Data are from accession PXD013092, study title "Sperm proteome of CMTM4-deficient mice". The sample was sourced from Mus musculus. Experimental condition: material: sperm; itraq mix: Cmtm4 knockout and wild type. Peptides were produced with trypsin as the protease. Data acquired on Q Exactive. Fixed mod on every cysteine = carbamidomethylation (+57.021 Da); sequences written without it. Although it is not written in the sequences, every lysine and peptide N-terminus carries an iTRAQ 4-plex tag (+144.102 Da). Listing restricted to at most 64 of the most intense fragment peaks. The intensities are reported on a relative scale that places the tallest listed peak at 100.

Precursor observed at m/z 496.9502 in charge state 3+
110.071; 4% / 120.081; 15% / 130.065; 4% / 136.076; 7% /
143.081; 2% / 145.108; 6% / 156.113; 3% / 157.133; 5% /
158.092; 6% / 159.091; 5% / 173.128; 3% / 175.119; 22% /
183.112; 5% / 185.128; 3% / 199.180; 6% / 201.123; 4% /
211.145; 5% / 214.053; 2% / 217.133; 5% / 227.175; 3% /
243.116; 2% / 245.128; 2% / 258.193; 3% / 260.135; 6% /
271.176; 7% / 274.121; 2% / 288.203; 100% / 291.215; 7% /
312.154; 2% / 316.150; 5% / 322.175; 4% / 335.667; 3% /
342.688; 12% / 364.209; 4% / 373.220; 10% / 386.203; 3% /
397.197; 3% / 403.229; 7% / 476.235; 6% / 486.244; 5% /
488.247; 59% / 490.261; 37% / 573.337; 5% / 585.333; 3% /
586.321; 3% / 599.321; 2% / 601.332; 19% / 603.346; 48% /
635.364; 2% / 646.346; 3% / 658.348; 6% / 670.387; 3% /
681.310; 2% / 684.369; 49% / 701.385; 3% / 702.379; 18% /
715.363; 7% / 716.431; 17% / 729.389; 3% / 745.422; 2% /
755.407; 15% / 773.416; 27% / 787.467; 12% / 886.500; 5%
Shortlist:
1) N(+0.98)IDLTAIISDLR, probability 0.99
Chemical formula: C62[13C]3H113N16[15N]O22; Precursor error: -2.0 ppm; Share of listed intensity explained: 79%; Cleavages seen: 11 of 11; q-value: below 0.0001; Protein: Outer dense fiber protein 2 (Odf2, A3KGV1); Location: 624-635; Protein's organism: Mus musculus; Precursor neutral mass: 1487.829 Da; Order not shown by the fragments: none
Explained peaks: [(175.119, "y1"), (288.203, "y2"), (403.229, "y3"), (490.261, "y4"), (603.346, "y5"), (716.431, "y6"), (787.467, "y7"), (260.135, "b1"), (373.220, "b2"), (488.247, "b3"), (601.332, "b4"), (702.379, "b5"), (773.416, "b6"), (886.500, "b7"), (158.092, "y1-NH3"), (271.176, "y2-NH3"), (386.203, "y3-NH3"), (585.333, "y5-H2O"), (586.321, "y5-NH3"), (684.369, "b5-H2O"), (755.407, "b6-H2O"), (573.337, "a4"), (745.422, "a6"), (157.133, "internal AI-CO"), (173.128, "internal IS-CO"), (183.112, "internal IS-H2O"), (185.128, "internal AI"), (199.180, "internal II-CO"), (201.123, "internal IS"), (227.175, "internal II"), (316.150, "internal ISD"), (145.108, "cleaved tag")]